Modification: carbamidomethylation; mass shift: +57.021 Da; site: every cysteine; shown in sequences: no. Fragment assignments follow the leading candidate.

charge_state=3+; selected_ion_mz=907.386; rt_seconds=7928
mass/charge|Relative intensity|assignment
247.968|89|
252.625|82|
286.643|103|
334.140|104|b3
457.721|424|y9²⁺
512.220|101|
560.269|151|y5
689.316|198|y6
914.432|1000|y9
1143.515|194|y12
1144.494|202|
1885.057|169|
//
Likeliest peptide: (ac)-SGFDDPGIFYSDSFGGDPGAEEGQAR
Probability correct: 0.60
Runners-up: n/a
Neutral mass: 2719.136 Da

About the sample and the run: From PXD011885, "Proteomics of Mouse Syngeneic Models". Organism(s): Mus musculus. Sample details: strain: CT26; tumor type: colorectal cancer; extract: membrane-enriched fraction. Proteolysis was carried out with trypsin. Setup: Q Exactive, HCD.